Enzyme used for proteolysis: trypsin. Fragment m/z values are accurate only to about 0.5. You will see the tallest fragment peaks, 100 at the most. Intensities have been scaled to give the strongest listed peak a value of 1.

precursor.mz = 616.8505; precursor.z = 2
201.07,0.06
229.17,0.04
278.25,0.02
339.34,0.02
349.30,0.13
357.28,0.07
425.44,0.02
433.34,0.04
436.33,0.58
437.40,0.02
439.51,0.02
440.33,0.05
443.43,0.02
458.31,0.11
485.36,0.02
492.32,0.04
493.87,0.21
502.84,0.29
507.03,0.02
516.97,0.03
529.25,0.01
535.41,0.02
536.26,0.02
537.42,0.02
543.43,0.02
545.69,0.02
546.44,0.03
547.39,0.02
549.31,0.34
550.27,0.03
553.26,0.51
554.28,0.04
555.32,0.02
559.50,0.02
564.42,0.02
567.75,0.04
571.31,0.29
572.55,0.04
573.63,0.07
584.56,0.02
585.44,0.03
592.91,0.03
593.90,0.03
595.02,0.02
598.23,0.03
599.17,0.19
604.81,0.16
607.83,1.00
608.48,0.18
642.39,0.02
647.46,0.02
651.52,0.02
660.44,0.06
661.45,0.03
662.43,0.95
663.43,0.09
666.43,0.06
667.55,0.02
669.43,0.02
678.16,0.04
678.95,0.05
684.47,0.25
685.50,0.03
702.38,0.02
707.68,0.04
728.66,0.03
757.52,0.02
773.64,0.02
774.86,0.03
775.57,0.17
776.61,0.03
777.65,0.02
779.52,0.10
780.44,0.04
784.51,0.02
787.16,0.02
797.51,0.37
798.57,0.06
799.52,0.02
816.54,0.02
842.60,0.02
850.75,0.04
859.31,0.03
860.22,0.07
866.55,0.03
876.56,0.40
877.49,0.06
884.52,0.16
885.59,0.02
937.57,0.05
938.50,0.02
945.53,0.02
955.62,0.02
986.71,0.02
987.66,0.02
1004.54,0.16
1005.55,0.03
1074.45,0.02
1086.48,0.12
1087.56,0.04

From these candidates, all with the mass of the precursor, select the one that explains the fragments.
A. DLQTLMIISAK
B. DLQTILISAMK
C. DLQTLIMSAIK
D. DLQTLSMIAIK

(B)

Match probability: 0.99
Annotated peaks: 201.07 a2, 229.17 b2, 349.30 y3, 357.28 b3, 436.33 y4, 437.40 y4 isotope, 440.33 b4-H2O, 458.31 b4, 493.87 y9-H2O^2, 502.84 y9^2, 549.31 y5, 550.27 y5 isotope, 553.26 b5-H2O, 571.31 b5, 607.83 parent-H2O^2, 662.43 y6, 663.43 y6 isotope, 666.43 b6-H2O, 667.55 b6-H2O isotope, 684.47 b6, 685.50 b6 isotope, 775.57 y7, 776.61 y7 isotope, 779.52 b7-H2O, 797.51 b7, 798.57 b7 isotope, 866.55 b8-H2O, 876.56 y8, 877.49 y8 isotope, 884.52 b8, 885.59 b8 isotope, 937.57 b9-H2O, 955.62 b9, 1004.54 y9, 1005.55 y9 isotope, 1086.48 b10, 1087.56 b10 isotope